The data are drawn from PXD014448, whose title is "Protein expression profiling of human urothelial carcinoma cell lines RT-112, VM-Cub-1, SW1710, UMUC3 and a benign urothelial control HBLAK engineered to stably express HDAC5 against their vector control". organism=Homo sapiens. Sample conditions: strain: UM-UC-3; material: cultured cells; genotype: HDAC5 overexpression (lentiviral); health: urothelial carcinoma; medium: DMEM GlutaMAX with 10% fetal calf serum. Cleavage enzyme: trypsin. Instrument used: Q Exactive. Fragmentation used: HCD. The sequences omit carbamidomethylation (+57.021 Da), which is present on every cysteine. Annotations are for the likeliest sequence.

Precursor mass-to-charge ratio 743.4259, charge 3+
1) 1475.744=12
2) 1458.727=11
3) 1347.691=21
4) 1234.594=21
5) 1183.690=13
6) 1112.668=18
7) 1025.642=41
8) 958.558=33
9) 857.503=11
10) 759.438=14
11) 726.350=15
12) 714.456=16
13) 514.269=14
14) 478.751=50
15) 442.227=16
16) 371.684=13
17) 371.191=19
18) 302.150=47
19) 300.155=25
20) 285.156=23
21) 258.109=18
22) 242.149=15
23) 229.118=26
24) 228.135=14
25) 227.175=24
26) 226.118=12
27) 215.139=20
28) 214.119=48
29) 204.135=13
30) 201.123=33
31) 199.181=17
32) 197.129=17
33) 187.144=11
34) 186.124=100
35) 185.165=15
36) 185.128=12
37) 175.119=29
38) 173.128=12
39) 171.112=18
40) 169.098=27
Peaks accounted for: 175.119 = y1 +R | 714.456 = y6 | 1025.642 = y9 +PTI | 1112.668 = y10 +S | 1183.690 = y11 +A | 371.684 = b7-H2O++ | 478.751 = b9-H2O++ | 514.269 = b10-H2O++
Possible identities:
1. HDHAVSLLTAASPTIALLLER - high
Elemental formula: C99H166N28O30; Mass error: +10.5 ppm; Matched intensity: 21%; Protein: Protein scribble homolog (SCRIB, Q14160); Observed mass: 2227.256 Da; Residues whose order the peaks leave open: H1-A10, P13-I15, A16-E20